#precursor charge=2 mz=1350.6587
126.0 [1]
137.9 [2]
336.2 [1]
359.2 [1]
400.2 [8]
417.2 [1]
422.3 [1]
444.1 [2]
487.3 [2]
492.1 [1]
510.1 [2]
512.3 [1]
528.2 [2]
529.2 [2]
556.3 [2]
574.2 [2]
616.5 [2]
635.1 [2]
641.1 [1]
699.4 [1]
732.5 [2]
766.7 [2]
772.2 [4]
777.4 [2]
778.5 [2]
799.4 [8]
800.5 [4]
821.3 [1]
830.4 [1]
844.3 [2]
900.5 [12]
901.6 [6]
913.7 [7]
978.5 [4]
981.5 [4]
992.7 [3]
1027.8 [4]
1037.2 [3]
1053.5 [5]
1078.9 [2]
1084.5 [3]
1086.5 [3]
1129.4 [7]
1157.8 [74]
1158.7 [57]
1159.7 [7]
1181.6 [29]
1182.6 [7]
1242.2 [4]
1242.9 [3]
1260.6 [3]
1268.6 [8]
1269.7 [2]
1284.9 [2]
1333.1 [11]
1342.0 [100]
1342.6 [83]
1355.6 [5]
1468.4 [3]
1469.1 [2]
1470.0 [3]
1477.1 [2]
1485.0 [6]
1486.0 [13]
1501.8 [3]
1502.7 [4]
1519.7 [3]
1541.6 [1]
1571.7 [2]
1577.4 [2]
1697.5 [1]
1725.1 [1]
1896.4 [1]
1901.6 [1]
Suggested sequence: QAEDTISNASSQLSSPPTSPQSSPRK, probability 90%
Mods: none; Chemical formula: C110H182N34O45; Monoisotopic mass: 2699.2998 Da; Error: +1.1 ppm; Measured neutral mass: 2699.303 Da; Stretches of unproven order: Q1-S7, N8-L13, P17-S19, P20-S22, P24-K26
Explained peaks: y3 (400.2), y4 (487.3), y7 (799.4), y10 (1084.5), y11 (1181.6), y12 (1268.6), y13 (1355.6), y19++ (978.5), b15 (1519.7), y24-H2O++ (1242.2), b5-NH3 (528.2), b11-H2O (1086.5), b15-NH3 (1502.7), precursor-H2O++ (1342.0), precursor-NH3++ (1342.6), y7 isotope (800.5), y11 isotope (1182.6), y12 isotope (1269.7)

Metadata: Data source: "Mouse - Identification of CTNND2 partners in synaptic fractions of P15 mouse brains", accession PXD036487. Derived from Mus musculus. Sample conditions: strain: Swiss; material: brain synaptic membrane fraction; time: postnatal day 15. The proteins had been digested by trypsin. Which instrument and fragmentation? Orbitrap Fusion and HCD. The fragment scans are low resolution (about ±0.5 m/z).